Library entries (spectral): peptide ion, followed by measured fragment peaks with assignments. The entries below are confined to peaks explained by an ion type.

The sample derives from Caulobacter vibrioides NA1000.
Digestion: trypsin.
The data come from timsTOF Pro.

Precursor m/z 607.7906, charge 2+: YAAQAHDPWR
207.112 <5> a2 | 235.110 <7> b2 | 434.197 <6> b4 | 458.253 <23> y3 | 526.248 <5> y9^2+ | 642.302 <6> b6 | 710.341 <6> y5 | 781.381 <5> y6 |
891.408 <12> y7-H2O | 909.428 <5> y7 | 980.473 <26> y8 | 1214.570 <100> prec
Confidence: high

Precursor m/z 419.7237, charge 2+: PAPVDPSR
312.158 <26> internal-PVD | 359.204 <100> y3 | 383.191 <4> internal-APVD | 456.221 <5> y4-H2O | 474.232 <9> y4 | 573.303 <20> y5 | 670.353 <64> y6 | 741.387 <17> y7
Confidence: high

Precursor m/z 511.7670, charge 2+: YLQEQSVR
249.159 <16> a2 | 277.155 <5> b2 | 361.218 <10> y3 | 405.214 <14> b3 | 471.271 <3> y4-H2O | 472.254 <3> y4-NH3 | 489.278 <25> y4 | 600.310 <8> y5-H2O |
618.321 <51> y5 | 728.365 <4> y6-H2O | 729.353 <37> y6-NH3 | 746.379 <100> y6 | 859.459 <32> y7
Confidence: high

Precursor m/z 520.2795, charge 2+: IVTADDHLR
288.202 <2> y2 | 314.209 <2> b3 | 363.681 <3> y6^2+ | 425.262 <18> y3 | 463.735 <4> y8^2+ | 522.275 <1> y4-H2O | 540.287 <12> y4 | 638.291 <3> y5-NH3 |
655.315 <18> y5 | 726.353 <23> y6 | 809.392 <5> y7-H2O | 810.375 <5> y7-NH3 | 827.401 <100> y7 | 908.456 <7> y8-H2O | 926.468 <9> y8
Confidence: high

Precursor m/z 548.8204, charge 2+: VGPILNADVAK
211.144 <3> internal-PI | 218.147 <2> y2 | 254.148 <4> b3 | 301.113 <4> internal-NAD | 317.216 <4> y3 | 324.227 <3> internal-PIL | 339.239 <5> a4 | 367.233 <2> b4 |
381.250 <5> internal-GPIL | 400.183 <4> internal-NADV | 414.198 <9> internal-LNAD | 432.244 <6> y4 | 485.270 <4> y5-H2O | 503.280 <14> y5 | 600.295 <4> y6-NH3 | 617.324 <54> y6 |
624.335 <8> internal-PILNAD | 730.408 <98> y7 | 843.490 <32> y8 | 922.530 <4> y9-H2O | 940.546 <100> y9 | 997.565 <52> y10 | 1096.637 <13> prec
Confidence: high